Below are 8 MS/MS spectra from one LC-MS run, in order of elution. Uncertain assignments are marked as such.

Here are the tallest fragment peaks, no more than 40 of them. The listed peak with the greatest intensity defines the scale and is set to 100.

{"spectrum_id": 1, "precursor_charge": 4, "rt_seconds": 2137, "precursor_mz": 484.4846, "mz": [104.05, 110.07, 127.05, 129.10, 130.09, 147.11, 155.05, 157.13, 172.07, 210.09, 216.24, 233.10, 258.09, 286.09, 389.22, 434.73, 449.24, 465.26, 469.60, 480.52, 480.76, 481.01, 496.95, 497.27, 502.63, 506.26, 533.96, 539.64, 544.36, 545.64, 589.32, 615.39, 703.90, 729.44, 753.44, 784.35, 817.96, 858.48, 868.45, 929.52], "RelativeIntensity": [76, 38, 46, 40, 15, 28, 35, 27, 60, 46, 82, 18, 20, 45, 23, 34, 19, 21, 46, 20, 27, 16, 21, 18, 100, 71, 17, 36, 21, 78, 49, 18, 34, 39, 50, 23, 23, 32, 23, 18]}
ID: KPDREEIPMSNMGSNTK as its M+1 isotope (probable)
Peak labels:
  104.05 Imm-M
  129.10 y1-H2O
  130.09 y1-NH3
  147.11 y1
  434.73 b7²⁺
  449.24 y4
  506.26 y5
  868.45 b7

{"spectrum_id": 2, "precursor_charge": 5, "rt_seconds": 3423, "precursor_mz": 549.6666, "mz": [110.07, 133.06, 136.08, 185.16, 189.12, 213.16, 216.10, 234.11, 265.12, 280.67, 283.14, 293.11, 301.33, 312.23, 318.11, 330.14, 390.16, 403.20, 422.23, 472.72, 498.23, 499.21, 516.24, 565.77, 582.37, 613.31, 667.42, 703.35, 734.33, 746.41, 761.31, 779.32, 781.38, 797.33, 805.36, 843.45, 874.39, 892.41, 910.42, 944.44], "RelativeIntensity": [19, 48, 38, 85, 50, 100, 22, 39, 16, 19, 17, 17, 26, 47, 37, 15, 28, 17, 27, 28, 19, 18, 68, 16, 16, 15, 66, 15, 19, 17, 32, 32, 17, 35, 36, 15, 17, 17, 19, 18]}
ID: GFRGGLDVTHGQTGTESVYCNFRNK as its M+1 isotope (possible)
Peak labels:
  110.07 Imm-H
  136.08 Imm-Y
  472.72 y7²⁺
  565.77 y9²⁺
  613.31 b12²⁺
  703.35 b7
  781.38 y6
  944.44 y7

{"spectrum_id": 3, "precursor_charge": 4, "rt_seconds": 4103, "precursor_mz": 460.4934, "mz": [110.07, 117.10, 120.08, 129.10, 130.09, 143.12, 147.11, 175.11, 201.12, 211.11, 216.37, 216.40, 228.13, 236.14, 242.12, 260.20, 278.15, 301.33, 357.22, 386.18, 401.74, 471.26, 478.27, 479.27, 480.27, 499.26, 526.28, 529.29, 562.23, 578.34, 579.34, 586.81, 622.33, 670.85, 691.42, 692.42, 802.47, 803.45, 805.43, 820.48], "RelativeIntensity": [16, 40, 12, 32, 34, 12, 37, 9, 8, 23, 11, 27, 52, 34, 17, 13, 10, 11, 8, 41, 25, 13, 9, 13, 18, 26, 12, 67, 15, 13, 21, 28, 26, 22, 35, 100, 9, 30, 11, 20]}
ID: GGDRIPADLRIISAN(-17.03)GCK (likely)
Peak labels:
  129.10 y1-H2O
  130.09 y1-NH3
  147.11 y1
  386.18 b4
  471.26 a5
  479.27 b14³⁺
  499.26 b5
  526.28 b10²⁺
  529.29 y10²⁺
  562.23 y6
  586.81 y11²⁺
  622.33 y12²⁺
  670.85 y13²⁺

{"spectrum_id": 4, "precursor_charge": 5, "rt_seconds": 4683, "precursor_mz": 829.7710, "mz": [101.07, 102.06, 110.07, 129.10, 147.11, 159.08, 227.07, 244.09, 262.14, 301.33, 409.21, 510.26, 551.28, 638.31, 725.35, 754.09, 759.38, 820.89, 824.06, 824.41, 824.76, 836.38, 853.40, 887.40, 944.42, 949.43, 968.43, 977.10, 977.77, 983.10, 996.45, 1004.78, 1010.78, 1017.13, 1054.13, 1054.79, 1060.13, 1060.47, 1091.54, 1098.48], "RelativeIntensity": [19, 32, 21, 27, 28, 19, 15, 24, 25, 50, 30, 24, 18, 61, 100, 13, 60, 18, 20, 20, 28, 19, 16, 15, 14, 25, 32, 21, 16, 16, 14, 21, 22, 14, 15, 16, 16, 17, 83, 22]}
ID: TGTLTQNRMTVAHM(+15.99)W(+31.99)FDNQIHEADTTEDQSGATFDK (unlikely) or TGTLTQNRM(+15.99)TVAHMW(+31.99)FDNQIHEADTTEDQSGATFDK (unlikely)
Peak labels for the leading candidate:
  101.07 Imm-Q
  102.06 Imm-E
  110.07 Imm-H
  129.10 y1-H2O
  147.11 y1
  159.08 b2
  244.09 internal-DQ
  262.14 y2
  409.21 y3
  510.26 y4
  638.31 y6
  725.35 y7
  836.38 y8-NH3
  853.40 y8
  887.40 b22³⁺
  949.43 b24³⁺
  968.43 y9
  983.10 b25³⁺

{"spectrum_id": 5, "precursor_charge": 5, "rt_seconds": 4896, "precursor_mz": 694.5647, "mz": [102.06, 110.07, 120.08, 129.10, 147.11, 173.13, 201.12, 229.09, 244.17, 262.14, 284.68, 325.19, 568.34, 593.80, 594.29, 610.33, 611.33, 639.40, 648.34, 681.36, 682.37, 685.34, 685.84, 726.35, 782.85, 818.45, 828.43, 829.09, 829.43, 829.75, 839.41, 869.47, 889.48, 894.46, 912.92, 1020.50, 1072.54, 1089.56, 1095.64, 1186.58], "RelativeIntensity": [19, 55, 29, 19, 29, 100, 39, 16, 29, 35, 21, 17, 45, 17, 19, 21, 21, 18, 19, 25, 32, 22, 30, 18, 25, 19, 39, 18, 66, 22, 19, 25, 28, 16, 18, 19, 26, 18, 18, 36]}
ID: none found

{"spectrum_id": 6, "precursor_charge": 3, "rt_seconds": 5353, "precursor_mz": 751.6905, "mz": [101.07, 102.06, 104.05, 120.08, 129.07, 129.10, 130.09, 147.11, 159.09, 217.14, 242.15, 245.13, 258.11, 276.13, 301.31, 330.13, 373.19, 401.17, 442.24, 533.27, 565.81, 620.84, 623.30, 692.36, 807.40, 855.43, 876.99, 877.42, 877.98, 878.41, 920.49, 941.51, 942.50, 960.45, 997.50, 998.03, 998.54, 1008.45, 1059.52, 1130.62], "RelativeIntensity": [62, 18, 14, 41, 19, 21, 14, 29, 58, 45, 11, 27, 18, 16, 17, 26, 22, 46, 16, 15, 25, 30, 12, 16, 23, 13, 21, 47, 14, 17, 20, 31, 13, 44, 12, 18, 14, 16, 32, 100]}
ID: RLGN(+0.98)GQFGEVWMGTWNGNTK (probable)
Peak labels:
  101.07 Imm-Q
  102.06 Imm-E
  104.05 Imm-M
  120.08 Imm-F
  129.10 y1-H2O
  130.09 y1-NH3
  147.11 y1
  159.09 Imm-W
  442.24 b4
  533.27 y5
  623.30 b11²⁺
  877.42 y8
  960.45 b9
  1008.45 y9
  1059.52 b10

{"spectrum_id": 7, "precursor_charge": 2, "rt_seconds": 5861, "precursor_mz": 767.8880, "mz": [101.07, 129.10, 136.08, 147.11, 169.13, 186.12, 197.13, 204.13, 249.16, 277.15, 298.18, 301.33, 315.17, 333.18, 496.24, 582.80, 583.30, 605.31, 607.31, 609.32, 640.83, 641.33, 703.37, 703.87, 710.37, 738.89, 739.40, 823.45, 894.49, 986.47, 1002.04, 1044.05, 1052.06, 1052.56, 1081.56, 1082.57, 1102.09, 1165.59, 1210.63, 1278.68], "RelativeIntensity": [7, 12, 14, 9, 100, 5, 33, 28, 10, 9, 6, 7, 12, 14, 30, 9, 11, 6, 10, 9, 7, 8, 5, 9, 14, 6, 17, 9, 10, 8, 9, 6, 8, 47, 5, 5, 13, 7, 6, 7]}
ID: LYATVYCIPFSEK as its M+1 isotope (likely)
Peak labels:
  129.10 y1-H2O
  136.08 Imm-Y
  147.11 y1
  249.16 a2
  277.15 b2
  607.31 y5
  703.37 y6-NH3
  986.47 y8

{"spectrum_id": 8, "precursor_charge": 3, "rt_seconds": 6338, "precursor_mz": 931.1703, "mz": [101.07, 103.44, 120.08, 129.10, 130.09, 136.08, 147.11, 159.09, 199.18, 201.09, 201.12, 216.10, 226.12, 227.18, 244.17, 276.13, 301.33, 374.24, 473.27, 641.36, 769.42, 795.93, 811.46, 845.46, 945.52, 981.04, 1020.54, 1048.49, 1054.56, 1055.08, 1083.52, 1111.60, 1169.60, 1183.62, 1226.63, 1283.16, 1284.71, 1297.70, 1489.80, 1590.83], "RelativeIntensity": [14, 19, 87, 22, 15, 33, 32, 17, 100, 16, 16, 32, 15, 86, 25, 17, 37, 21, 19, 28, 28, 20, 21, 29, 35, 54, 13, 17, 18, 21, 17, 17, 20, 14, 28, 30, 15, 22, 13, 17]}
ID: ILLDDNFASIVTGVEEGRLIFDNLK (probable)
Peak labels:
  120.08 Imm-F
  129.10 y1-H2O
  130.09 y1-NH3
  147.11 y1
  199.18 a2
  201.12 internal-SI
  227.18 b2
  374.24 y3
  795.93 y14²⁺
  845.46 y15²⁺
  945.52 y17²⁺
  981.04 y18²⁺
  1054.56 y19²⁺
  1111.60 y20²⁺
  1226.63 y22²⁺
  1283.16 y23²⁺
  1489.80 y13
  1590.83 y14

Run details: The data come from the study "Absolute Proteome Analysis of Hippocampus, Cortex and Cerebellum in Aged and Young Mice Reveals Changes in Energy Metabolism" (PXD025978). Sample species: Mus musculus. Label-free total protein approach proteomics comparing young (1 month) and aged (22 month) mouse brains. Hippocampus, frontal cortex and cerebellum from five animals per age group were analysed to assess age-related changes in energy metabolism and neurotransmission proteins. Conditions of this sample: strain: C57BL/10J; extract: SDS lysate, MED FASP LysC and trypsin digest. Proteolysis was carried out with trypsin. For these measurements the instrument was Q Exactive HF and fragmentation was done by HCD.